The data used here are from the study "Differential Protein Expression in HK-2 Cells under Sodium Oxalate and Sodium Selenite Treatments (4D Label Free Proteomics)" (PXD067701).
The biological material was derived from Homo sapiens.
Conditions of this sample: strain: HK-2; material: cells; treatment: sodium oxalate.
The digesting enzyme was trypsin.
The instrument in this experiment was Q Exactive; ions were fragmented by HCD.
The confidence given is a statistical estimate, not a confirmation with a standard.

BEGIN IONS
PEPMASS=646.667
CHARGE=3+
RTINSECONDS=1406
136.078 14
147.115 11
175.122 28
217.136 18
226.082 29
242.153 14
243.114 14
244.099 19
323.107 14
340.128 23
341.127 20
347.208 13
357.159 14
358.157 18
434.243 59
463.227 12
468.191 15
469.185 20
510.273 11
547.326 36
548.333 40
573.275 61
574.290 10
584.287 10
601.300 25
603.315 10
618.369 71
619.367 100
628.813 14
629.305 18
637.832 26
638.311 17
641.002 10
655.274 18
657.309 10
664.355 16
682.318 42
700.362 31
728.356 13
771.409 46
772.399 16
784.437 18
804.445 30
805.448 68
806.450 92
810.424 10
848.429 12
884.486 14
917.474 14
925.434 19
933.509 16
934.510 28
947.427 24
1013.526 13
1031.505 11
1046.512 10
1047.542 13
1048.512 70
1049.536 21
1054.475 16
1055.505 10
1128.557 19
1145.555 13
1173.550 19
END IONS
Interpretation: RDTVEVALEDKGDSTFR
Assignment confidence: secure
Lower-ranked matches: nothing close
Modified residues: none
Elemental formula: C81H132N24O31
Share of listed intensity explained: 19%
Bond coverage: 9 of 16
Protein match: Filamin-C (FLNC, Q14315)
Organism: Homo sapiens
Order not fixed by the main ion series: R1-E5, G12-D13, S14-F16
Fragment matches: 175.122 is y1; 463.227 is y8^2+; 510.273 is y4; 584.287 is y10^2+; 601.300 is b5; 682.318 is y6; 700.362 is b6; 771.409 is b7; 810.424 is y7; 884.486 is b8; 925.434 is y8; 1013.526 is b9; 1054.475 is y9; 1128.557 is b10